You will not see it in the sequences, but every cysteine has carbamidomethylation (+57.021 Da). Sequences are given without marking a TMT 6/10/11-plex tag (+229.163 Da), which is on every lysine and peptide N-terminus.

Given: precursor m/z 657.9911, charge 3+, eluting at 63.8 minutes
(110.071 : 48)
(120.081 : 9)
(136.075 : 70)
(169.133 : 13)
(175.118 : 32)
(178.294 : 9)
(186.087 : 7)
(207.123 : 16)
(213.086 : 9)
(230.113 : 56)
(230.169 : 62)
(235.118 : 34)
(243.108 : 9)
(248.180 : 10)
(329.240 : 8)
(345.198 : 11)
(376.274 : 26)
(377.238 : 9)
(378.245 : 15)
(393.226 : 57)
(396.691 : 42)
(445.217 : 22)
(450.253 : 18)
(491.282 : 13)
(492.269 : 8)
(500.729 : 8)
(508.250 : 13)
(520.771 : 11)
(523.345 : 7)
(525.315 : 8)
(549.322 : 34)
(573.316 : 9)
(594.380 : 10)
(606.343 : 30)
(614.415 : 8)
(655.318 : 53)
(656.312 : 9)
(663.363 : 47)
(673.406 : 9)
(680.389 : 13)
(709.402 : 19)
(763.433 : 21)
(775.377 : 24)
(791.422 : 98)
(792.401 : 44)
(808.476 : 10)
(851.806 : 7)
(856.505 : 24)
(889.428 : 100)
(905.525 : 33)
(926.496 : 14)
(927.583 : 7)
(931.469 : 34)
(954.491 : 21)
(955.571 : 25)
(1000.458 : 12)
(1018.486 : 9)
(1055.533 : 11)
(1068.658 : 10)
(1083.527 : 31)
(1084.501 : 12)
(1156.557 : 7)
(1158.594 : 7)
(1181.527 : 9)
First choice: YGVGGQYEPHFDFAR
How sure: 0.99
Theoretical neutral mass: 1970.9478 Da | Precursor mass error: +1.9 ppm | Share of listed intensity explained: 58% | Bonds covered: 11 of 14 | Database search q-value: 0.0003 | Observed mass: 1970.951 Da
Fragment annotation:
mz,ion
110.071,immonium H
120.081,immonium F
136.075,immonium Y
175.118,y1
186.087,int(GQ)
207.123,int(PH-CO)
230.169,cleaved tag
235.118,int(PH)
243.108,int(GGQ)
396.691,y6 2+
445.217,y7 2+
450.253,b2
500.729,y8-H2O 2+
508.250,y4
549.322,b3
606.343,b4
655.318,y5
663.363,b5
791.422,b6
889.428,y7
926.496,a7
954.491,b7
1000.458,y8-H2O
1055.533,a8
1083.527,b8
1181.527,y9

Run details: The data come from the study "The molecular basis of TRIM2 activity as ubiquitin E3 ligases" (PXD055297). The study covers Homo sapiens and Mus musculus. Conditions of this sample: method: TMT isobaric labelling, high pH reversed-phase fractionation, nanoLC-MS/MS DDA; fraction: fraction 11. Cleaved with trypsin. Fragmentation used: HCD.